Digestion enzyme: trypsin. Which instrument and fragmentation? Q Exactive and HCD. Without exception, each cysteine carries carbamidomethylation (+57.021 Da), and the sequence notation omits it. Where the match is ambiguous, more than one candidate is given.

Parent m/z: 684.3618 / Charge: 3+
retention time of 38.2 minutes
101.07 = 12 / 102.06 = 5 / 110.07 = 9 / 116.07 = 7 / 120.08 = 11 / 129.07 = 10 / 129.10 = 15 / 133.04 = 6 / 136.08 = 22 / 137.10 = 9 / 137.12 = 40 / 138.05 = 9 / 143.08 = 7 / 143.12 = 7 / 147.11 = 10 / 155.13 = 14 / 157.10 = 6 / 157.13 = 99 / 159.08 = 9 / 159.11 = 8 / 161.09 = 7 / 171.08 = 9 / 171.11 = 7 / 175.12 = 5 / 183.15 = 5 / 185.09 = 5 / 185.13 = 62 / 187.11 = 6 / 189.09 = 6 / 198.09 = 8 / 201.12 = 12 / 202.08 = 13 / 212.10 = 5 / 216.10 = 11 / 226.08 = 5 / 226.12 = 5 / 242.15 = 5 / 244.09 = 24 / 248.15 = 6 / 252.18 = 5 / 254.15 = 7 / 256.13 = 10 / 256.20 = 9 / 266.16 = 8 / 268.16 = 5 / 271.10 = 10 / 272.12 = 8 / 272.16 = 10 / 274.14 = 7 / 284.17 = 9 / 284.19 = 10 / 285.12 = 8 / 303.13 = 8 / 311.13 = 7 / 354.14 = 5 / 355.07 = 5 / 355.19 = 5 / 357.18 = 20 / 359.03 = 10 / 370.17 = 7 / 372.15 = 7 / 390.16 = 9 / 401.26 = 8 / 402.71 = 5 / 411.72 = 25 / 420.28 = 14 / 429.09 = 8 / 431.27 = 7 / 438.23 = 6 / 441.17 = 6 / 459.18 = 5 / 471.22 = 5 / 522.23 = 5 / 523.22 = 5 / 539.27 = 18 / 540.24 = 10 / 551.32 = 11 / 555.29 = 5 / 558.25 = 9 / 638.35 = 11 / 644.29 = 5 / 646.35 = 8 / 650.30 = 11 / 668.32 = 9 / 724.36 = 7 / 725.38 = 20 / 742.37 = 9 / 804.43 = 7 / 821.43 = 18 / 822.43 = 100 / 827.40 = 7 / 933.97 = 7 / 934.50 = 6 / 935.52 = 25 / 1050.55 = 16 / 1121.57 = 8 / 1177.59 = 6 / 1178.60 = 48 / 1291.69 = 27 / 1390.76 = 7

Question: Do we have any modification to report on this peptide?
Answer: Yes, it has a heavy SILAC label on K18 and a heavy SILAC label on K20.

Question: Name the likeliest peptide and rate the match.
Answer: LASTNSSVLGADLPSSMK(+8.01)EK(+8.01)
ID confidence: firm
Other contenders: none found

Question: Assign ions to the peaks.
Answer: 822.43 -> y7, 157.13 -> a2, 185.13 -> b2, 1178.60 -> y11, 137.12 -> y1-H2O, 1291.69 -> y12, 411.72 -> y7++, 935.52 -> y8, 244.09 -> int. GAD, 357.18 -> int. LGAD, 725.38 -> y6, 539.27 -> int. PSSMK(+8.01), 1050.55 -> y9, 155.13 -> y1, 420.28 -> y3, 202.08 -> int. NS, 101.07 -> int. GA-CO, 638.35 -> y5, 216.10 -> int. TN, 551.32 -> y4, 256.13 -> int. SSV-H2O, 272.16 -> b3, 129.07 -> int. GA, 742.37 -> b8-H2O, 284.17 -> y2, 668.32 -> int. PSSMK(+8.01)E, 159.08 -> int. AS, 390.16 -> int. STNS, 171.08 -> int. ST-H2O, 285.12 -> int. STN-H2O, 646.35 -> y12++, 1121.57 -> y10, 198.09 -> int. TN-H2O, 266.16 -> y2-H2O, 272.12 -> int. PSS, 159.11 -> int. SV-CO, 303.13 -> int. STN, 1390.76 -> y13, 254.15 -> b3-H2O, 804.43 -> y7-H2O, 161.09 -> int. ST-CO, 933.97 -> y18++, 171.11 -> int. LG, 143.12 -> int. LG-CO, 274.14 -> int. SSV, 189.09 -> int. ST, 187.11 -> int. SV, 157.10 -> int. PS-CO, 185.09 -> int. PS, 355.19 -> b4-H2O, 102.06 -> imm(E), 242.15 -> int. LGA, 402.71 -> y7-H2O++, 268.16 -> int. MK(+8.01)

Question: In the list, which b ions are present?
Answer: b2 and b3.